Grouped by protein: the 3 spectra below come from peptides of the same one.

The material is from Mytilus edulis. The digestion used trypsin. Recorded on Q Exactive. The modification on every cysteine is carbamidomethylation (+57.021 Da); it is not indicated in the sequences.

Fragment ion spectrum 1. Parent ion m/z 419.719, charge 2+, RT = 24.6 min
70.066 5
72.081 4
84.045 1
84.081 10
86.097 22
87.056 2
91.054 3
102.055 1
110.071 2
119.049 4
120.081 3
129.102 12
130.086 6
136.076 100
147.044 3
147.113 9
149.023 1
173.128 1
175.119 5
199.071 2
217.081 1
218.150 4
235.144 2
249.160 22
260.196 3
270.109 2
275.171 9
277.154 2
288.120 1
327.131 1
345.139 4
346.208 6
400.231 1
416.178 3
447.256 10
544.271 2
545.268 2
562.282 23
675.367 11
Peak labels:
y1+	147.113
y2+	218.150
y3+	275.171
y4+	346.208
y5+	447.256
y6+	562.282
y7+	675.367
b2+	277.154
y1-H2O+	129.102
y1-NH3+	130.086
y6-H2O+	544.271
a2+	249.160
int(DT-H2O)	199.071
int(DT)	217.081
int(DTA-H2O)	270.109
int(DTA)	288.120
int(DTAG)	345.139
Imm-K-NH3	84.081
Imm-L/I	86.097
Imm-Y	136.076
Best match: YLDTAGAK (99%)

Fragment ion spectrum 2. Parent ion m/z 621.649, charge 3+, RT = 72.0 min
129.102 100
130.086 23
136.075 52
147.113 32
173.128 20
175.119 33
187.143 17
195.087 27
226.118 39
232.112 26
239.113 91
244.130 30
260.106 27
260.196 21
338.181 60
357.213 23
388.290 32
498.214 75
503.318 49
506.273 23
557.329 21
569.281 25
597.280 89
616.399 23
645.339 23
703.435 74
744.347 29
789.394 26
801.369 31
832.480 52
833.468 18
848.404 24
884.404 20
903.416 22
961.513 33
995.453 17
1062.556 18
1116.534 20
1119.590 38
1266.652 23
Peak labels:
y1+	147.113
y2+	260.196
y3+	388.290
y4+	503.318
y5+	616.399
y6+	703.435
y7+	832.480
y8+	961.513
y9+	1062.556
y10+	1119.590
y11+	1266.652
b2+	239.113
b3+	338.181
b4+	498.214
b5+	597.280
b6+	744.347
b7+	801.369
y1-H2O+	129.102
y1-NH3+	130.086
b8-H2O+	884.404
a5+	569.281
int(VC-CO)	232.112
int(DK)	244.130
int(VC)	260.106
int(IDK)	357.213
Best match: THVCVFGTEESIDKLK (99%)

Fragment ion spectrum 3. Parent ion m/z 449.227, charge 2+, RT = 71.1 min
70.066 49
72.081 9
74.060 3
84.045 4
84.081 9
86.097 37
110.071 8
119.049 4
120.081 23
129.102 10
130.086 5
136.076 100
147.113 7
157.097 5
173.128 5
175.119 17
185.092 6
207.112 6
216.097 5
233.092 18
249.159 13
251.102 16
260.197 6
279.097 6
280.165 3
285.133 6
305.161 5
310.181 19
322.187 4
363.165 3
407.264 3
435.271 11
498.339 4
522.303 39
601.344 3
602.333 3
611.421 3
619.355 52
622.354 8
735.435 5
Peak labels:
y1+	175.119
y2+	322.187
y3+	435.271
y4+	522.303
y5+	619.355
y5++	310.181
b2+	279.097
y2-NH3+	305.161
y5-H2O+	601.344
y5-NH3+	602.333
a2+	251.102
int(PS-CO)	157.097
int(PS)	185.092
Imm-P	70.066
Imm-L/I	86.097
Imm-F	120.081
Imm-Y	136.076
Best match: YDPSLFR (99%)

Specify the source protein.
5MP1/2-like HEAT domain-containing protein (MEDL_25034, A0A8S3RS40).

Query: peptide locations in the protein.
YDPSLFR (26-32), YLDTAGAK (52-59), THVCVFGTEESIDKLK (97-112).

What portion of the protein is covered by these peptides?
Of 313 residues, they cover 31 (10%).